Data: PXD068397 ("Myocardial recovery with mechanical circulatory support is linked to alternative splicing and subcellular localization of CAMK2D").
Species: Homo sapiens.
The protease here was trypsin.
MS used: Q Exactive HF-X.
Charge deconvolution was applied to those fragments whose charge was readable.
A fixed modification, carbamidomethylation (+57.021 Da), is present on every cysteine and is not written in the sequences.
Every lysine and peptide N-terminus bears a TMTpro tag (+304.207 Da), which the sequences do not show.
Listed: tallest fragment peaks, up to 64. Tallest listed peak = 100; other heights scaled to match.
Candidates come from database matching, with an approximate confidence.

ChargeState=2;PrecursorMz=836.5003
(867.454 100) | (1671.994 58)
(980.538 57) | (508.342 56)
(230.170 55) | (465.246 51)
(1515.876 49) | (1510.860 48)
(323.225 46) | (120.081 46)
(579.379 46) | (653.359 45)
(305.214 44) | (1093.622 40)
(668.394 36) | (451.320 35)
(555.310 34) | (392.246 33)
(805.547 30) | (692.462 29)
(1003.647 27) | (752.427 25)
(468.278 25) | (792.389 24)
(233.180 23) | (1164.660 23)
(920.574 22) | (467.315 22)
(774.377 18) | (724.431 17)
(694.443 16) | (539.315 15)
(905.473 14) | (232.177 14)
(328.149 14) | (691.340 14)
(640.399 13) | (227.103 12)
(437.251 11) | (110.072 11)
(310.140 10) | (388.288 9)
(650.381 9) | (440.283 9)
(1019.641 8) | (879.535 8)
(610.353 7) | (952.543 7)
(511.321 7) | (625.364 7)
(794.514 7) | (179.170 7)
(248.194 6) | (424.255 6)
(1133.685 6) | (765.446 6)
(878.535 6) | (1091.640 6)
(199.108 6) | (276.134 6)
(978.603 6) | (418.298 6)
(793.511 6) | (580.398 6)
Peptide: SFNVDLLAGK (0.99)
Theoretical neutral mass: 1670.9853 Da
Precursor error: +0.5 ppm
Backbone bonds with an ion: 9 of 9
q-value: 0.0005
Source protein: Galectin-8 (LGALS8, O00214)
Residues: 213-222
Protein's organism: Homo sapiens
Precursor neutral mass: 1670.986 Da
Order taken from the database: none
Fragment ions: 120.081 [immonium F], 305.214 [whole tag], 392.246 [b1], 451.320 [y1], 508.342 [y2], 511.321 [a2], 539.315 [b2], 579.379 [y3], 625.364 [a3], 653.359 [b3], 692.462 [y4], 724.431 [a4], 752.427 [b4], 805.547 [y5], 867.454 [b5], 920.574 [y6], 952.543 [a6], 980.538 [b6], 1019.641 [y7], 1093.622 [b7], 1133.685 [y8], 1164.660 [b8], 1671.994 [p]